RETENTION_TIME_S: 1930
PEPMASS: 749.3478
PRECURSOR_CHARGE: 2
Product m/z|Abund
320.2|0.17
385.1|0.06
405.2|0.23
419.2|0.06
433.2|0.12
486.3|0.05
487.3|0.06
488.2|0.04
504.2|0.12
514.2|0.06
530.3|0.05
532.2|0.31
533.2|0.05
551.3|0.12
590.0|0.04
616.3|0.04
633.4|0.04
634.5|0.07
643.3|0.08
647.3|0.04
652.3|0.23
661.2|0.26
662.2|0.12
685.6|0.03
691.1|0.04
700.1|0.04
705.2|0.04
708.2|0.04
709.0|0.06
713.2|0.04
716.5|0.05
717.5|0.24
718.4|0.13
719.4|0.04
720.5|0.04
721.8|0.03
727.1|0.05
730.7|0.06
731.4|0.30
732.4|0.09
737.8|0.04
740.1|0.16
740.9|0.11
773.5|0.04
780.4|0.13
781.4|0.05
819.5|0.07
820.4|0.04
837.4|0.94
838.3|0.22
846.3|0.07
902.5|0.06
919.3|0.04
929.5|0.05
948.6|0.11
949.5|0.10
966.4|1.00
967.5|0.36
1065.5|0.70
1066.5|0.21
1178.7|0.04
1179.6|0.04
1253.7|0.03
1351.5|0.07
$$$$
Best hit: FGDIVEGQTM[Oxidation]QEK (0.99)
Formula: C63H100N16O24S
Calculated mass: 1496.6817 Da
Precursor mass error: -0.4 ppm
Precursor neutral mass: 1496.681 Da
Residues whose order the peaks leave open: F1-G2, M10-E12
Ions assigned: 551.3 [y4] | 652.3 [y5] | 780.4 [y6] | 837.4 [y7] | 419.2 [y7++] | 966.4 [y8] | 1065.5 [y9] | 1178.7 [y10] | 590.0 [y10++] | 647.3 [y11++] | 320.2 [b3] | 433.2 [b4] | 532.2 [b5] | 661.2 [b6] | 846.3 [b8] | 1351.5 [b12] | 514.2 [b5-H2O] | 643.3 [b6-H2O] | 929.5 [b9-H2O] | 405.2 [a4] | 504.2 [a5] | 633.4 [a6] | 740.1 [p-H2O++] | 662.2 [b6 isotope] | 781.4 [y6 isotope] | 838.3 [y7 isotope] | 967.5 [y8 isotope] | 1066.5 [y9 isotope]

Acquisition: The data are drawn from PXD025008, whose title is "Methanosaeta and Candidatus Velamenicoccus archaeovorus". Conditions of this sample: run type: fraction series; organism: Methanosaeta and Candidatus Velamenicoccus archaeovorus (enrichment culture); material: cells; medium: methanogenic medium with limonene as carbon source; fraction: gel slice 02. The protease here was trypsin. Note that the data were acquired on LTQ Orbitrap Velos with CID fragmentation. Fragment m/z values are accurate only to about 0.5.